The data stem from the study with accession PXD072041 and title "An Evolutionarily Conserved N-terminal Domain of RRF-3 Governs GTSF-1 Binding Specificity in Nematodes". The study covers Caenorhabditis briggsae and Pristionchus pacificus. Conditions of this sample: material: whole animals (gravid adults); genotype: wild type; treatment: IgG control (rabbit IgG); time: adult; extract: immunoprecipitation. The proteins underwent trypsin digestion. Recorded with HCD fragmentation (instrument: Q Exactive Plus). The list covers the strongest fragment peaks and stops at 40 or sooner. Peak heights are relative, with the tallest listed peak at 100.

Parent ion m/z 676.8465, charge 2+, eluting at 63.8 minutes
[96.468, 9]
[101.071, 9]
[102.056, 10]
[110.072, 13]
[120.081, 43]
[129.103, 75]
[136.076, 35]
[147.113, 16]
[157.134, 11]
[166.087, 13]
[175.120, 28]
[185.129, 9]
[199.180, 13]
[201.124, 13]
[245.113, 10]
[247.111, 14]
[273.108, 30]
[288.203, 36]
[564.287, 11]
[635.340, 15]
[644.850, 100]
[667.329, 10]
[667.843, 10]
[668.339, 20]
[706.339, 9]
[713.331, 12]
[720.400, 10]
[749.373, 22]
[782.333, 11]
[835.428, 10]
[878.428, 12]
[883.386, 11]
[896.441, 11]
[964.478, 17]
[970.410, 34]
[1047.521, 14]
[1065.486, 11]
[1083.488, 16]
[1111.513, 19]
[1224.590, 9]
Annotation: y1 (175.120), y2 (288.203), y6 (720.400), y7 (835.428), y8 (964.478), y9 (1111.513), y10 (1224.590), b9 (1065.486), p-CH4SO++ (644.850), p-H2O++ (667.843), p-NH3++ (668.339), imm E (102.056), imm F (120.081)
Proposed peptides:
1) KLM(ox)EDFGVEIR (confidence 0.99)
PTMs: oxidation on M3
Intensity explained: 41%
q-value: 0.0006
Protein: Vgln-1 (WBGene00273756, A0A2A6B6I8)
Protein positions: 1111-1121
Species: Pristionchus pacificus
Order taken from the database: F6-E9